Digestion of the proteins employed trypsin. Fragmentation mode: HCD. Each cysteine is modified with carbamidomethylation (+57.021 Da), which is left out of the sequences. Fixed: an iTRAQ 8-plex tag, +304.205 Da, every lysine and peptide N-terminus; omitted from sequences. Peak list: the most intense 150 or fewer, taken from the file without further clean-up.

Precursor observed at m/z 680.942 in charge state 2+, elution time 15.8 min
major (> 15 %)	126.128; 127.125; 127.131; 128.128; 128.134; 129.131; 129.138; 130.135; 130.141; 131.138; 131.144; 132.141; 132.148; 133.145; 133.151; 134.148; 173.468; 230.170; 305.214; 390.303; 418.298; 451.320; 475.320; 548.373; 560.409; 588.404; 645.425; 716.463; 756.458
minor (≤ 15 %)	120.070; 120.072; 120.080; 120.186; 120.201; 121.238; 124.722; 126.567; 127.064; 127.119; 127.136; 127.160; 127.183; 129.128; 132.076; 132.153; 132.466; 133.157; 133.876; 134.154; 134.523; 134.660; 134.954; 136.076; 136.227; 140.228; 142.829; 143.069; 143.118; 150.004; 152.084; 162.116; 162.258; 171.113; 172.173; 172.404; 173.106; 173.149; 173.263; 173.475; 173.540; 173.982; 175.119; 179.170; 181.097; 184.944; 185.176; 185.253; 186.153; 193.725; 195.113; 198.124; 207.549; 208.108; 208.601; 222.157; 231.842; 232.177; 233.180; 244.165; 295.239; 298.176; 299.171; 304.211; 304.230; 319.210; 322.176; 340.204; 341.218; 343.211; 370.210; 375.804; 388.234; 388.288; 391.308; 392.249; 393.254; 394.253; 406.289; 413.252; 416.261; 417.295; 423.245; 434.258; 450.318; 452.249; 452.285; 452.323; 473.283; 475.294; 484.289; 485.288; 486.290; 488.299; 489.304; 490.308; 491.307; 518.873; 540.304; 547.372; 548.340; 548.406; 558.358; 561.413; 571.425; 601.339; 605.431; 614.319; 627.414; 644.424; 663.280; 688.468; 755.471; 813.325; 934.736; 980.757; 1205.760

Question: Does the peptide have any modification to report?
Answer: No modification to report.

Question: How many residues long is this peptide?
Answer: 7 residues.

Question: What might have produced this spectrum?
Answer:
1. IGIQPPK, 99%

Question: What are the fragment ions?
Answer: y1 (451.320); y2 (548.373); y3 (645.425); b1 (418.298); b2 (475.320); b3 (588.404); b4 (716.463); y3-H2O (627.414); y4-H2O (755.471); y4-NH3 (756.458); a1 (390.303); a3 (560.409); a4 (688.468); int(GIQ) (299.171); whole tag (305.214); a1 13C (391.308); y1 13C (452.323); a3 13C (561.413)

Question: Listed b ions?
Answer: b1, b2, b3 and b4.